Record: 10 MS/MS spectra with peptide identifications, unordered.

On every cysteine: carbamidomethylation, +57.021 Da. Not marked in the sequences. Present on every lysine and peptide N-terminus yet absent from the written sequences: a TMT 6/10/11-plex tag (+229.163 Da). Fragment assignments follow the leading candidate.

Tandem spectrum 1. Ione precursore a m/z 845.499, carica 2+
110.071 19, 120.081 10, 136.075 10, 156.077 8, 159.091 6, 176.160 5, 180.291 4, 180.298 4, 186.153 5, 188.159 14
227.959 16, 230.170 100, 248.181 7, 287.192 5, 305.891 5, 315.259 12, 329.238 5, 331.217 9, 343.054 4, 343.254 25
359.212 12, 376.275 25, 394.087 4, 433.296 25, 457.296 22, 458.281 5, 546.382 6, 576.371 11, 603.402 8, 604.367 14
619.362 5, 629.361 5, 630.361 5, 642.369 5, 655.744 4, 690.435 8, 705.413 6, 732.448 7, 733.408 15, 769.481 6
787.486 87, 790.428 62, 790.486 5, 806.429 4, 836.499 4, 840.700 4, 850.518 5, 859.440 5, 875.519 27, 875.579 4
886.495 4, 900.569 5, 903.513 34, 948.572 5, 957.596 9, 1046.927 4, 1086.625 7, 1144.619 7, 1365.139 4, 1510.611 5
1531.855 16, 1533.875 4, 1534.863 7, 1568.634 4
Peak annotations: intact tag (230.17); y6 (787.49); b5 (790.43); b6 (903.51); a6 (875.52); y1 (376.28); y2 (433.30); b1 (343.25); b2 (457.30); b4 (733.41); b3 (604.37); a1 (315.26); a3 (576.37); immonium F (120.08); y8 (957.60); y5 (690.44); y4 (603.40); b9 (1144.62); y6-H2O (769.48); y3 (546.38); a4 (705.41); y7 (900.57); precursor-H2O++ (836.50); b6-NH3 (886.50)
Best match: LNFEGIPSGIGK - firm, 99%

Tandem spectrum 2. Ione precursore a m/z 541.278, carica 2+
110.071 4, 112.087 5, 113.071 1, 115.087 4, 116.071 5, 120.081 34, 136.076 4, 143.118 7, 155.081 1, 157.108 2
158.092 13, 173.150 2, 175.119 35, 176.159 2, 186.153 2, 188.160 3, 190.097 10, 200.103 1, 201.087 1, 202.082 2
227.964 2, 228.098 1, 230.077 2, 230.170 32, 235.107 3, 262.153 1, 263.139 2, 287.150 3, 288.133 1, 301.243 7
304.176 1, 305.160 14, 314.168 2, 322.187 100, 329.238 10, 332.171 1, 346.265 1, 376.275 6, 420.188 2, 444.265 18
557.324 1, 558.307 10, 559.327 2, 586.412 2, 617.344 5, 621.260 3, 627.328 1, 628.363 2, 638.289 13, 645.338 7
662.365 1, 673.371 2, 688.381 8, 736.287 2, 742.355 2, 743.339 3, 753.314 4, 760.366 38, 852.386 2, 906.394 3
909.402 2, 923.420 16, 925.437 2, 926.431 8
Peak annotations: y2 (322.19); b5 (760.37); y1 (175.12); immonium F (120.08); intact tag (230.17); b2 (444.27); y2-NH3 (305.16); y1-NH3 (158.09); y5 (638.29); b1 (329.24); b3 (558.31); a1 (301.24); b4 (645.34); a4 (617.34); immonium R-NH3 (112.09); y6 (753.31); b5-NH3 (743.34); y5-NH3 (621.26); b5-H2O (742.36); y1-H2O (157.11); y6-NH3 (736.29); internal DN (230.08); y3-NH3 (420.19); internal NS (202.08); b4-H2O (627.33); y2-H2O (304.18)
Best match: VDNSDFR - firm, 99%

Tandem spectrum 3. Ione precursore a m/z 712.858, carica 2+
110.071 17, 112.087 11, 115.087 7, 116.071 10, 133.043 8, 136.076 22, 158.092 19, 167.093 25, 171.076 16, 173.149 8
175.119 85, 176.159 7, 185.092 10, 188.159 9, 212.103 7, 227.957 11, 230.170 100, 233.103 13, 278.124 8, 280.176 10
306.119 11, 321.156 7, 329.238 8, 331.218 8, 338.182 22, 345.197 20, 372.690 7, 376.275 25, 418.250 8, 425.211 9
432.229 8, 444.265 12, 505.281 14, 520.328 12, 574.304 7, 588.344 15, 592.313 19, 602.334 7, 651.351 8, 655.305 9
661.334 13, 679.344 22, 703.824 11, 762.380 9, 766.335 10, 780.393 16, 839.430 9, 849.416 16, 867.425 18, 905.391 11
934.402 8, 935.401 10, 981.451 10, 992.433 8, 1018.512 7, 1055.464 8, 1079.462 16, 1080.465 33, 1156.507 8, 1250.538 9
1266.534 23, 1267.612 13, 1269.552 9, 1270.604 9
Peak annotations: intact tag (230.17); y1 (376.28); b2 (444.27); y3 (520.33); b6 (905.39); y7 (981.45); b1 (329.24); immonium C(cam) (133.04)
Best match: VDGECDSGK - good, 90%

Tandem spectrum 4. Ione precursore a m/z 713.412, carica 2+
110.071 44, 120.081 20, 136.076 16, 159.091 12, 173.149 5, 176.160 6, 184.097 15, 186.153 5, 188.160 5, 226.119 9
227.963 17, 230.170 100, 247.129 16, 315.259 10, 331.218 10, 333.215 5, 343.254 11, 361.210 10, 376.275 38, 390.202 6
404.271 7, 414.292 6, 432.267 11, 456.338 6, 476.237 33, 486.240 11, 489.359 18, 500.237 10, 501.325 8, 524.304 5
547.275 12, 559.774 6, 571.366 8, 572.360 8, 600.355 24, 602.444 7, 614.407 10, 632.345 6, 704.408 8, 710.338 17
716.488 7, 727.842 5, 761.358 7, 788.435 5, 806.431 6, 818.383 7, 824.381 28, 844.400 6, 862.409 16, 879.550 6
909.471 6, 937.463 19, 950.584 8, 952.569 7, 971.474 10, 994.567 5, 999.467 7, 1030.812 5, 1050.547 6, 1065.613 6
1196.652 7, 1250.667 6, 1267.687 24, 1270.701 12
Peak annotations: intact tag (230.17); y1 (376.28); b2 (476.24); b5 (824.38); b6 (937.46); y2 (489.36); b4 (710.34); immonium Y (136.08); b3 (547.28); b1 (361.21); y6 (950.58); precursor-H2O++ (704.41); y4 (716.49); y3 (602.44); y7 (1065.61); y5 (879.55); b7 (1050.55); a6 (909.47); a1 (333.22); y7-H2O++ (524.30)
Best match: MDAYNIIK - firm, 99%

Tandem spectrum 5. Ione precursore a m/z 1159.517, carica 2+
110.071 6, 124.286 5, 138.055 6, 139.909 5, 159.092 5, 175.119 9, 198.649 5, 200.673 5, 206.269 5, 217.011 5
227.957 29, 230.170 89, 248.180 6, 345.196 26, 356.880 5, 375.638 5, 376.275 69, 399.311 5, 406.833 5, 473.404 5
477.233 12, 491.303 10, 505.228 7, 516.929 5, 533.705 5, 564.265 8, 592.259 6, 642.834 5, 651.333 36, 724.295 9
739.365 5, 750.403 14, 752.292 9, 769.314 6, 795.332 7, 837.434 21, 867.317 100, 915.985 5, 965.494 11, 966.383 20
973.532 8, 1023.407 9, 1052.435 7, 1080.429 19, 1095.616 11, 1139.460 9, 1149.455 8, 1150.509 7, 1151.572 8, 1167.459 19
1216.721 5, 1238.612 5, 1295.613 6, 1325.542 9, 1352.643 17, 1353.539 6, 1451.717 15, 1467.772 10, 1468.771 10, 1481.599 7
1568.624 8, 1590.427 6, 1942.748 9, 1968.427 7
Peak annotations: b5 (867.32); intact tag (230.17); y1 (376.28); y3 (651.33); b1 (345.20); y5 (837.43); b6 (966.38); b9 (1167.46); b8 (1080.43); y10 (1352.64); y11 (1451.72); y4 (750.40); a2 (477.23); y6 (965.49); y2 (491.30); a9 (1139.46); b15 (1942.75); b4 (752.29); b7 (1023.41); a4 (724.30); a10 (1325.54); b9-H2O (1149.46); y7 (1151.57); b12 (1568.62); a3 (564.27); b11 (1481.60); b2 (505.23); precursor-H2O++ (1150.51); a8 (1052.44); b10 (1353.54); b3 (592.26); y9 (1295.61); y8 (1238.61); immonium W (159.09)
Best match: DCSCDVGGSWQSVCDK - firm, 99%

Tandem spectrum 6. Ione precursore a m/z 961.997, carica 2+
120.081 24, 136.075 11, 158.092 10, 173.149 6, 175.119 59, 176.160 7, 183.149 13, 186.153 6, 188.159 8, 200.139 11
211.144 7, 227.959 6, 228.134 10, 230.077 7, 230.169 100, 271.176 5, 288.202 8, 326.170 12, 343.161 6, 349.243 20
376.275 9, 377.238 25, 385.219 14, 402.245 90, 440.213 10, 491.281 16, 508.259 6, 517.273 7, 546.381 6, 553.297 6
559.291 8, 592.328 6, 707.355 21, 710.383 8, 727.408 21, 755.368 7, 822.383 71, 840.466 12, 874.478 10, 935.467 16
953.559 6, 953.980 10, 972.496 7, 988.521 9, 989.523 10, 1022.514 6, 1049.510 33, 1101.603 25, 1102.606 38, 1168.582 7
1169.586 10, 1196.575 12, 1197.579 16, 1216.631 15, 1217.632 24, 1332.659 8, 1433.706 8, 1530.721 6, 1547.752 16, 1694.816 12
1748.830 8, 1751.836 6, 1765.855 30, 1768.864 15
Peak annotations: intact tag (230.17); y3 (402.25); b5 (822.38); y1 (175.12); b7 (1049.51); b1 (377.24); y9 (1101.60); immonium F (120.08); y6 (727.41); b4 (707.36); a1 (349.24); b6 (935.47); b2 (491.28); b8 isotope (1197.58); y10 (1216.63); y3-NH3 (385.22); internal PI-CO (183.15); b8 (1196.58); internal PID (326.17); internal IN-CO (200.14); internal IN (228.13); y8 isotope (989.52); y1-NH3 (158.09); internal PIDN (440.21); y7 (874.48); y8 (988.52); y2 (288.20); y6-NH3 (710.38); internal DN (230.08); internal PI (211.14); y4 (517.27); a8 (1168.58); internal PIDNL (553.30); b3 (592.33); internal DIN (343.16); y2-NH3 (271.18)
Best match: FNTDDINFPIDNLR - firm, 99%

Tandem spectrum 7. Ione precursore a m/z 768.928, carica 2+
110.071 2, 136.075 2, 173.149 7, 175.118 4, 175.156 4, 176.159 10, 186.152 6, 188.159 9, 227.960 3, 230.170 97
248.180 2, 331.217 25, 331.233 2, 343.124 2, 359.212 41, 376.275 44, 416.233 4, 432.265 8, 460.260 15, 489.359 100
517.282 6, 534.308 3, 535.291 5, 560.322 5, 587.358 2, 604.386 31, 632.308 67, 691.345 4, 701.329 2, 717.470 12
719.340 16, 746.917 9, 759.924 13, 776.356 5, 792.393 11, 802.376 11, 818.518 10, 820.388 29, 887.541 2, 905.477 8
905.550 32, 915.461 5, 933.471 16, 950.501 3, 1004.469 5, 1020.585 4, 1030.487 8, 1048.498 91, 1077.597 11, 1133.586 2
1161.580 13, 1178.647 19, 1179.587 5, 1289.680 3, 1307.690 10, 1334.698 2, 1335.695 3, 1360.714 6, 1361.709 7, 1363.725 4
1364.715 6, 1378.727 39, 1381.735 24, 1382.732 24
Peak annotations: y2 (489.36); intact tag (230.17); b8 (1048.50); b4 (632.31); y1 (376.28); b1 (359.21); y6 (905.55); y3 (604.39); b6 (820.39); a1 (331.22); y9 (1178.65); b5 (719.34); b7 (933.47); b2 (460.26); b9 (1161.58); precursor-H2O++ (759.92); y4 (717.47); a6 (792.39); b6-H2O (802.38); y8 (1077.60); y5 (818.52); a7 (905.48); a2 (432.27); b8-H2O (1030.49); b3 (517.28); b7-H2O (915.46); a5 (691.35); y7 (1020.59); y3-NH3 (587.36); b5-H2O (701.33); y6-H2O (887.54); a9 (1133.59)
Best match: ETGDSTIDLK - firm, 99%

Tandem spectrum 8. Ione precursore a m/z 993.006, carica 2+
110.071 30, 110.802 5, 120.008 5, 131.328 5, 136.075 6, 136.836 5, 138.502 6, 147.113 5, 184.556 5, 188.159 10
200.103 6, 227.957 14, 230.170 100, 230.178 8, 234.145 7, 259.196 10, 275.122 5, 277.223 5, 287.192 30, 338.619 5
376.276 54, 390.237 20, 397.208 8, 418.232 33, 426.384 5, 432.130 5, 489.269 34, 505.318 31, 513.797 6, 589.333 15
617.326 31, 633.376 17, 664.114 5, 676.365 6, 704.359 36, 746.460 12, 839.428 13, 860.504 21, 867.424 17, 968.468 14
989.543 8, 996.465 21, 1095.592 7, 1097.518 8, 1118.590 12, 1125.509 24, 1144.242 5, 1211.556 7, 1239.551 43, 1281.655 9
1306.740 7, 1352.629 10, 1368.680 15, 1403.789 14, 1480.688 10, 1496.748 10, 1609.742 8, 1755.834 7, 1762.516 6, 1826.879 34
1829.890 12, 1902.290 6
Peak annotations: intact tag (230.17); y1 (376.28); b9 (1239.55); b5 (704.36); b3 (489.27); b2 (418.23); y2 (505.32); b4 (617.33); b1 (287.19); b8 (1125.51); y5 (860.50); b7 (996.47); a2 (390.24); y3 (633.38); b6 (867.42); a4 (589.33); y9 (1368.68); a7 (968.47); a6 (839.43); y4 (746.46); y7 (1118.59); b11 (1480.69); a1 (259.20); b10 (1352.63); y10 (1496.75); y8 (1281.66); b12 (1609.74); a8 (1097.52); y6 (989.54); a9 (1211.56); a5 (676.37); internal AQ (200.10); immonium Y (136.08)
Best match: GMAQSYEENLQEK - firm, 99%

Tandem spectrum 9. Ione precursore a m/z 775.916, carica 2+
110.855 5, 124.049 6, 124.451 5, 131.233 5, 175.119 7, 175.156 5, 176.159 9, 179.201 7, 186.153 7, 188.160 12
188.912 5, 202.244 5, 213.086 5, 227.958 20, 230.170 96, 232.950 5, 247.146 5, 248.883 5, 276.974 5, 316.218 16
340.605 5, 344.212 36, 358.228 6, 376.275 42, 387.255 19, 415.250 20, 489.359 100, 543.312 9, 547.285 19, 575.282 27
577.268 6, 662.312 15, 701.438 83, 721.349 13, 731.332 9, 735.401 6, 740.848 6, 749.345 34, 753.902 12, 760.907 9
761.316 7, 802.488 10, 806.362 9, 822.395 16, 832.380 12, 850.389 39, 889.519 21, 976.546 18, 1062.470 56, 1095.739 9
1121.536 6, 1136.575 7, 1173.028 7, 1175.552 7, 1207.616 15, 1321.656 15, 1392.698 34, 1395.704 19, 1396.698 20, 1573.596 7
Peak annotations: y2 (489.36); intact tag (230.17); y4 (701.44); b8 (1062.47); y1 (376.28); b6 (850.39); b1 (344.21); b5 (749.35); b3 (575.28); y6 (889.52); b2 (415.25); a3 (547.29); a2 (387.26); y7 (976.55); a6 (822.40); a1 (316.22); b4 (662.31); y9 (1207.62); a5 (721.35); b6-H2O (832.38); y5 (802.49); b5-H2O (731.33); y8 (1136.58); b9 (1175.55); internal PD (213.09)
Best match: NACSSTPDLK - firm, 99%

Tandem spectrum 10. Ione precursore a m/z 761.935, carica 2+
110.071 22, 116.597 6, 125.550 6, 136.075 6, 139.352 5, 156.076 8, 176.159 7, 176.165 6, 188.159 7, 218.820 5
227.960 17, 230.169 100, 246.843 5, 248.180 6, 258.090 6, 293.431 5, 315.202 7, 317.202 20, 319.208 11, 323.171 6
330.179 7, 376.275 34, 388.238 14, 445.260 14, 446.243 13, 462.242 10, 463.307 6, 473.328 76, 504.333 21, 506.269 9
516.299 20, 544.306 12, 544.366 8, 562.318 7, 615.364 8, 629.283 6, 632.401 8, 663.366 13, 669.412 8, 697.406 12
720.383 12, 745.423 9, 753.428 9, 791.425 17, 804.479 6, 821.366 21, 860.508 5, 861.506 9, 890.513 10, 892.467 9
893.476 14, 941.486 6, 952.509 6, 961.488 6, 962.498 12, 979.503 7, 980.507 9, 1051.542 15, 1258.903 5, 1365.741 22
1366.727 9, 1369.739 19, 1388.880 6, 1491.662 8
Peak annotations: intact tag (230.17); y2 (473.33); y1 (376.28); b1 (317.20); b4 (516.30); b7 (791.43); b3 (445.26); b2 (388.24); b5 (663.37); b6 (720.38); b8 (892.47); precursor-NH3++ (753.43); y3 (544.37); b9 (979.50); b9-H2O (961.49); y7 (860.51)
Best match: SAGAFGATSAPK - firm, 99%

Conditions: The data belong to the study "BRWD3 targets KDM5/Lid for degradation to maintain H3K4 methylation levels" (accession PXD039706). The sample is from Drosophila melanogaster. Experimental condition: material: embryos; time: 18-24 h after egg laying; extract: anti-HA immunoprecipitation; mixed conditions: BRWD3-HA IP and Oregon-R control IP, 3 replicates each. Proteolysis was carried out with trypsin. Spectra were acquired by HCD fragmentation; the instrument was Orbitrap Fusion.